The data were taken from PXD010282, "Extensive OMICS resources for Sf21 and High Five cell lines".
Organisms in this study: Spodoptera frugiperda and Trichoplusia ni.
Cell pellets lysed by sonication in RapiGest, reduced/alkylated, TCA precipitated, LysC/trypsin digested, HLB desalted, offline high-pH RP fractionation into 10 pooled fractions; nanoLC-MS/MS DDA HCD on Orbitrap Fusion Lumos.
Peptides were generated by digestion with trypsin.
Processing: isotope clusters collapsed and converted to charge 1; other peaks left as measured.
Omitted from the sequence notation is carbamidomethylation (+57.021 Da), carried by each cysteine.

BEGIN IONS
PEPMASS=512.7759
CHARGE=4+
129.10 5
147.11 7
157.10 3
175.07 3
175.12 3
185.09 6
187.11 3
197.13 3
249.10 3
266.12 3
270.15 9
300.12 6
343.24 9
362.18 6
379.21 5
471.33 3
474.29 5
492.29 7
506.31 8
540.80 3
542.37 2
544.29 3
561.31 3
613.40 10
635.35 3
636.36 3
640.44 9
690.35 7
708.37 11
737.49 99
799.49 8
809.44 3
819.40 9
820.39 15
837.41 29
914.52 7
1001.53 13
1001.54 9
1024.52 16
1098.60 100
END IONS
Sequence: QHLLSEELPSDWAAKPVK (99%)
Modifications: none
Precursor mass error: +0.3 ppm
Share of listed intensity explained: 60%
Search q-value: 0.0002
From protein: Protein disulfide-isomerase (LOC113501048, A0A7E5WAY7)
Residues: 351-368
Order not shown by the fragments: Q1-H2, S5-E6, P16-V17
Identified fragments:
* 129.10 = y1-H2O
* 147.11 = y1
* 157.10 = PS-CO internal
* 185.09 = PS internal
* 197.13 = PV internal
* 249.10 = b2-NH3
* 266.12 = b2
* 300.12 = PSD internal
* 343.24 = y3
* 362.18 = b3-NH3
* 379.21 = b3
* 471.33 = y4
* 474.29 = b4-H2O
* 492.29 = b4
* 540.80 = y10-H2O 2+
* 542.37 = y5
* 561.31 = b5-H2O
* 613.40 = y6
* 708.37 = b6
* 799.49 = y7
* 819.40 = b7-H2O
* 820.39 = b7-NH3
* 837.41 = b7
* 914.52 = y8
* 1001.54 = y9
* 1098.60 = y10